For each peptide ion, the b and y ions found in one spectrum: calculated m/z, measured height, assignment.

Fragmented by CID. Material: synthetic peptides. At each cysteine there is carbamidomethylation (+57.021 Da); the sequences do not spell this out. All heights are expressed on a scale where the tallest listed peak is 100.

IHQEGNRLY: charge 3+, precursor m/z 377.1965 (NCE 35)
126.079;1 [b2 2+]
182.081;47 [y1]
190.108;1 [b3 2+]
226.137;1 [y3 2+]
251.150;11 [b2]
254.629;8 [b4 2+]
283.140;25 [b5 2+]
283.158;25 [y4 2+]
295.165;12 [y2]
311.669;6 [y5 2+]
340.162;7 [b6 2+]
379.209;1 [b3]
418.212;14 [b7 2+]
440.220;6 [y7 2+]
451.266;14 [y3]
474.754;100 [b8 2+]
508.251;15 [b4]
508.749;15 [y8 2+]
565.273;27 [b5]
565.309;27 [y4]
622.331;9 [y5]
679.316;1 [b6]
751.373;1 [y6]
835.417;1 [b7]
879.432;1 [y7]

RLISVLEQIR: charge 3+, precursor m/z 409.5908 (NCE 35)
175.119;10 [y1]
192.142;1 [b3 2+]
208.634;3 [y3 2+]
235.658;2 [b4 2+]
270.192;1 [b2]
273.156;10 [y4 2+]
285.192;5 [b5 2+]
288.203;15 [y2]
329.698;84 [y5 2+]
341.734;73 [b6 2+]
379.232;4 [y6 2+]
383.277;5 [b3]
416.262;33 [y3]
422.748;1 [y7 2+]
470.285;24 [b8 2+]
470.309;24 [b4]
479.290;1 [y8 2+]
526.827;21 [b9 2+]
535.832;1 [y9 2+]
545.304;86 [y4]
569.377;100 [b5]
658.388;20 [y5]
682.461;17 [b6]
757.457;1 [y6]
811.504;2 [b7]
844.489;1 [y7]
939.562;1 [b8]

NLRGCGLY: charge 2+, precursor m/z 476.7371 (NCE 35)
182.081;42 [y1]
221.132;1 [b4 2+]
228.134;3 [b2]
295.165;4 [y2]
301.147;1 [b5 2+]
329.658;1 [b6 2+]
352.187;3 [y3]
363.174;1 [y6 2+]
384.235;7 [b3]
386.200;25 [b7 2+]
419.716;2 [y7 2+]
441.257;2 [b4]
512.217;1 [y4]
569.239;4 [y5]
601.287;9 [b5]
658.309;9 [b6]
725.340;18 [y6]
771.393;100 [b7]
838.424;1 [y7]

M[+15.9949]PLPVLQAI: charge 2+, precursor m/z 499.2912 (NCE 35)
203.139;41 [y2]
245.095;8 [b2]
331.198;17 [y3]
358.180;8 [b3]
444.282;32 [y4]
455.232;7 [b4]
543.350;1 [y5]
554.301;55 [b5]
640.403;17 [y6]
667.385;28 [b6]
753.487;3 [y7]
795.443;100 [b7]
850.540;1 [y8]
866.480;76 [b8]

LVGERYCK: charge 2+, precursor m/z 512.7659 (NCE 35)
147.113;1 [y1]
213.160;12 [b2]
270.181;1 [b3]
278.166;1 [b5 2+]
307.143;3 [y2]
313.658;1 [y4 2+]
359.698;1 [b6 2+]
378.179;1 [y5 2+]
399.224;3 [b4]
406.690;44 [y6 2+]
439.713;1 [b7 2+]
456.224;38 [y7 2+]
470.207;3 [y3]
555.325;4 [b5]
626.308;12 [y4]
718.388;5 [b6]
755.350;3 [y5]
812.372;100 [y6]
878.419;12 [b7]
911.440;5 [y7]

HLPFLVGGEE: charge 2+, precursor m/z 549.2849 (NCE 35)
251.150;2 [b2]
277.103;5 [y2]
334.124;4 [y3]
348.203;1 [b3]
354.216;1 [b6 2+]
382.726;1 [b7 2+]
391.146;63 [y4]
411.237;3 [b8 2+]
475.758;16 [b9 2+]
490.214;17 [y5]
495.271;8 [b4]
603.298;9 [y6]
608.355;20 [b5]
707.424;100 [b6]
750.367;1 [y7]
764.445;10 [b7]
821.467;9 [b8]
847.420;2 [y8]
950.509;22 [b9]
960.504;1 [y9]

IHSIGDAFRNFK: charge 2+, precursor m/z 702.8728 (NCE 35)
251.150;15 [b2]
294.181;1 [y2]
312.161;1 [b6 2+]
338.182;4 [b3]
408.224;3 [y3]
421.214;1 [b8 2+]
449.233;1 [y7 2+]
451.266;7 [b4]
477.743;1 [y8 2+]
499.264;2 [b9 2+]
508.288;1 [b5]
534.285;1 [y9 2+]
556.286;4 [b10 2+]
564.325;2 [y4]
577.801;7 [y10 2+]
623.315;14 [b6]
629.820;15 [b11 2+]
646.331;24 [y11 2+]
694.352;100 [b7]
711.394;3 [y5]
782.431;12 [y6]
841.420;1 [b8]
897.458;3 [y7]
954.479;12 [y8]
997.521;2 [b9]
1067.563;6 [y9]
1111.564;2 [b10]
1154.595;26 [y10]
1258.633;2 [b11]
1291.654;1 [y11]

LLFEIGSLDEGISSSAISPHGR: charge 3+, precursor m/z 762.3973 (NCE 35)
227.175;1 [b2]
232.140;1 [y2]
277.146;4 [y5 2+]
369.199;1 [y3]
369.206;1 [y7 2+]
374.244;3 [b3]
456.238;1 [y9 2+]
466.252;3 [y4]
499.754;2 [y10 2+]
503.286;13 [b4]
553.284;7 [y5]
556.296;1 [y11 2+]
584.807;3 [y12 2+]
616.370;13 [b5]
649.328;7 [y13 2+]
666.368;8 [y6]
673.392;5 [b6]
706.842;11 [y14 2+]
737.405;4 [y7]
806.900;22 [y16 2+]
824.437;3 [y8]
835.411;100 [y17 2+]
873.508;4 [b8]
891.953;42 [y18 2+]
911.469;3 [y9]
956.474;25 [y19 2+]
988.535;2 [b9]
998.501;3 [y10]
1027.526;1 [b20 2+]
1030.008;71 [y20 2+]
1086.550;2 [y21 2+]
1111.585;1 [y11]
1117.578;2 [b10]
1168.607;1 [y12]
1174.599;1 [b11]
1287.683;1 [b12]
1297.650;1 [y13]
1374.715;1 [b13]
1412.676;1 [y14]
1461.747;1 [b14]
1619.816;1 [b16]
1732.900;1 [b17]